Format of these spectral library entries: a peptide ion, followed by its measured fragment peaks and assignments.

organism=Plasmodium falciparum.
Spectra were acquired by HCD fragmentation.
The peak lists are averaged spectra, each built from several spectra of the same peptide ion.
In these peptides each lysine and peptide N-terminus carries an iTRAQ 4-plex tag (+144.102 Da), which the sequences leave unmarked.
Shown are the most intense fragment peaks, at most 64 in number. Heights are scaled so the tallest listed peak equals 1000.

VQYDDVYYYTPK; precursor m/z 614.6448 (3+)
* 101.072,50 <imm. Q>
* 110.072,138
* 129.103,79
* 130.051,126
* 136.076,1000 <imm. Y>
* 145.109,234 <cleaved tag>
* 147.077,258
* 183.150,51
* 194.639,60 <y2 2+>
* 212.104,95
* 228.136,72
* 228.184,53
* 242.152,29
* 243.135,29
* 244.179,29 <b1>
* 260.162,137
* 264.185,31
* 274.154,34
* 279.136,193
* 291.217,452 <y1>
* 292.180,98
* 299.141,87 <int. YY-CO>
* 299.162,43
* 322.183,61
* 325.189,49
* 327.136,36 <int. YY>
* 348.239,30
* 370.211,37
* 371.717,38
* 372.240,62 <b2>
* 386.267,29
* 387.242,30
* 388.270,537 <y2>
* 392.266,69
* 405.264,45
* 454.246,63
* 460.257,59
* 471.309,29 <y3-H2O>
* 474.287,74
* 489.319,69 <y3>
* 492.298,54
* 496.791,35
* 510.788,31
* 515.299,97
* 569.322,30
* 590.368,245
* 597.318,92
* 612.366,31
* 621.357,43
* 643.359,223
* 650.331,50 <b4>
* 652.385,32 <y4>
* 696.386,56
* 736.369,32
* 737.439,40
* 742.428,168
* 765.359,240 <b5>
* 824.471,54
* 841.497,69
* 864.429,133 <b6>
* 937.556,33
* 969.557,31
* 1027.492,42 <b7>
* 1084.624,49
Confidence in the match: secure